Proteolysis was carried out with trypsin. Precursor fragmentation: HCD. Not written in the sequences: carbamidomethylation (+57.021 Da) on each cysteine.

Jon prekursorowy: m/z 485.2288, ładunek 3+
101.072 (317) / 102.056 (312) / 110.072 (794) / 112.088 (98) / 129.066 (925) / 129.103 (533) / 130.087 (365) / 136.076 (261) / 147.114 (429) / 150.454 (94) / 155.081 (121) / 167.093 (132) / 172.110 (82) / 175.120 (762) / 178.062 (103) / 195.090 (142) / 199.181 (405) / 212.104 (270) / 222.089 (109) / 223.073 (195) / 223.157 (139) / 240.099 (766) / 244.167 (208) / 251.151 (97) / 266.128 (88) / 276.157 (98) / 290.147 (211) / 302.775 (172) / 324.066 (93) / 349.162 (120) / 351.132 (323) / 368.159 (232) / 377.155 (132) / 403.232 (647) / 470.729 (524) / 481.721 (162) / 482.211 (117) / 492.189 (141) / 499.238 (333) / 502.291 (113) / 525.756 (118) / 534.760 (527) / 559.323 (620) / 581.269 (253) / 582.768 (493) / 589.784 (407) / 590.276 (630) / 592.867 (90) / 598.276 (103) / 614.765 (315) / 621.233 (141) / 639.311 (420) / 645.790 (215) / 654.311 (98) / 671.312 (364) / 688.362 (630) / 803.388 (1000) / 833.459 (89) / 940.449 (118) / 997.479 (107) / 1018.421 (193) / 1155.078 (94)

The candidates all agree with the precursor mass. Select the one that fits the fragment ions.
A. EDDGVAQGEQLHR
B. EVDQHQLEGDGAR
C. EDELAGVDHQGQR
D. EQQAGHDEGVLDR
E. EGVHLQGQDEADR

Candidate D.

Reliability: 99%
Peak annotations: 175.120: y1; 290.147: y2; 403.232: y3; 502.291: y4; 559.323: y5; 688.362: y6; 803.388: y7; 940.449: y8; 470.729: y8^2; 997.479: y9; 499.238: y9^2; 534.760: y10^2; 582.768: b11^2; 525.756: y10-H2O^2; 589.784: y11-H2O^2; 590.276: y11-NH3^2; 654.311: y12-NH3^2; 240.099: b2-H2O; 368.159: b3-H2O; 102.056: a1; 129.066: internal AG; 167.093: internal GH-CO; 195.090: internal GH; 266.128: internal AGH; 101.072: immonium Q; 110.072: immonium H; 112.088: immonium R-NH3